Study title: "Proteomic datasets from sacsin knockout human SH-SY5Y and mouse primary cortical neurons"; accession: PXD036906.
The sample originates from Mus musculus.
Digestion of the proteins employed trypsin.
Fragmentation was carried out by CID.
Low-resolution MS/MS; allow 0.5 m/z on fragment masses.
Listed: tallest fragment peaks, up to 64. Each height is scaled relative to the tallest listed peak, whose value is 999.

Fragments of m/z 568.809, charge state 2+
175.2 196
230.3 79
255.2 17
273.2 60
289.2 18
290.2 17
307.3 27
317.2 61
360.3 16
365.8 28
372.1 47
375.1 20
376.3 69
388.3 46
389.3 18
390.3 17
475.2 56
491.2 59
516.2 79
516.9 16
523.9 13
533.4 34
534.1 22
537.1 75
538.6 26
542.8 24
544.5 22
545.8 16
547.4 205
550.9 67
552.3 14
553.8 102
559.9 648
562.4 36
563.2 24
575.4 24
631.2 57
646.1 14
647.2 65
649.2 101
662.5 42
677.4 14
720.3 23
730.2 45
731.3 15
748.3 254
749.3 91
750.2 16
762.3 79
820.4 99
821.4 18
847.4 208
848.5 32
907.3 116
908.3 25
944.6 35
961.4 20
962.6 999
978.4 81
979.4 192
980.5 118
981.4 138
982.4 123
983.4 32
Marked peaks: y1 = 175.2; b1 = 317.2; y3-NH3 = 372.1; b2 = 388.3; b3 = 475.2; p-H2O++ = 559.9; b4 = 562.4; y5 = 575.4; b5-H2O = 631.2; b5 = 649.2; a6 = 720.3; b6-H2O = 730.2; b6 = 748.3; y7 = 749.3; y7 iso1 = 750.2; y8 = 820.4; y8 iso1 = 821.4; b7 = 847.4; b7 iso1 = 848.5; b8 = 962.6
Suggested sequence: (tmt)-SASSSVVDR
Confidence: 0.99
Other contenders: none
Modified residues: a TMT 6/10/11-plex tag on the N-terminus; Monoisotopic mass: 1135.6036 Da; Backbone bonds with an ion: 8 of 8; Taxon: Mus musculus; Measured neutral mass: 1135.603 Da; Stretches of unproven order: none